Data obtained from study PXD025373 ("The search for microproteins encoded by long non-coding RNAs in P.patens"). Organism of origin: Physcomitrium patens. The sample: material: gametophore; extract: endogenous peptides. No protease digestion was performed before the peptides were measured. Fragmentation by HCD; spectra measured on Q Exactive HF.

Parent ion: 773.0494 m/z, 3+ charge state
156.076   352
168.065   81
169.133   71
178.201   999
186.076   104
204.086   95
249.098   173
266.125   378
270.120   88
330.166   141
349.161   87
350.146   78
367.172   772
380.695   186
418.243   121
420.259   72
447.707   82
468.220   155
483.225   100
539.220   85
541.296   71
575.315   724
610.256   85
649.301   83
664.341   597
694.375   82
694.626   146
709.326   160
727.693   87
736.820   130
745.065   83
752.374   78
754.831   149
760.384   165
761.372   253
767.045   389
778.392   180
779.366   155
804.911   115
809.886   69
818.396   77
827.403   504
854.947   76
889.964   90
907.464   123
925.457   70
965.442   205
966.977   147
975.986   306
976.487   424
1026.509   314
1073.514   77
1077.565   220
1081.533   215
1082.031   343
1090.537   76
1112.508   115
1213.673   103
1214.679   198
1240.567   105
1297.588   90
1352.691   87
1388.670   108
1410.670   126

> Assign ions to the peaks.
367.172,b3
664.341,y6
827.403,b16(2+)
976.487,b19(2+) M+1
767.045,prec-H2O(3+)
266.125,b2
156.076,y1
1082.031,y21-NH3(2+)
1026.509,y20(2+)
975.986,b19(2+)
1077.565,y10
1081.533,b21(2+)
965.442,b10
249.098,b2-NH3
760.384,y14-H2O(2+)
709.326,b7
779.366,y7
468.220,y4
966.977,b19-H2O(2+)
1410.670,b14
907.464,y8
804.911,y15(2+)
1112.508,b11
1240.567,b12
483.225,b10(2+)
204.086,b4-NH3(2+)
889.964,y17(2+)
1297.588,b13
270.120,y2
1352.691,y12
349.161,b3-H2O
539.220,b5
610.256,b6
649.301,b13(2+)
447.707,b9(2+)
350.146,b3-NH3
818.396,b16-H2O(2+)
1090.537,y21(2+)
925.457,b18(2+)

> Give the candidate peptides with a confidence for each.
HQTGDAVANAFQGLKDPVTPNH (0.99)

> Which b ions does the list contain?
b2, b3, b5, b6, b7, b9, b10, b11, b12, b13, b14, b16, b18, b19 and b21.